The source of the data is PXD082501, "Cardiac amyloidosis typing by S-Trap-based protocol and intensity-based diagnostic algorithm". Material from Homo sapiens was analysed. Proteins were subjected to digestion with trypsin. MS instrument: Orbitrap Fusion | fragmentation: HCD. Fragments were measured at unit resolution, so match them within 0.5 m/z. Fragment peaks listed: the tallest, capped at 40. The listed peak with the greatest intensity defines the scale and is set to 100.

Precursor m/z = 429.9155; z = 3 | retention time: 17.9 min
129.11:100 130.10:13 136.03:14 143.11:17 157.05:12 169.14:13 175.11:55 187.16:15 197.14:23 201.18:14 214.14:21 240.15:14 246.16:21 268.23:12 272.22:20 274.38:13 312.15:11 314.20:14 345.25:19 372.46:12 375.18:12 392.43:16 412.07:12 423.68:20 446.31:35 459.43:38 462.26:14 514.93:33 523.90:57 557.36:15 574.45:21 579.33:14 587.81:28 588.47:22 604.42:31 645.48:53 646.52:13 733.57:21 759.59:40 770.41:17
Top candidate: LKEALEK[Methyl]SEAR 90%
Modified residues: methylation on K7
Formula: C55H98N16O19
Calculated mass: 1286.7194 Da
Bonds covered: 10 of 10
Neutral mass: 1286.725 Da
Stretches of unproven order: none
Peak annotations:
y1 175.11
y2 246.16
y3 375.18
y4 462.26
y5 604.42
y6 733.57
y7^2+ 423.68
y8^2+ 459.43
y9^2+ 523.90
y10^2+ 587.81
y10^3+ 392.43
b10^2+ 557.36
y1-18 157.05
a2 214.14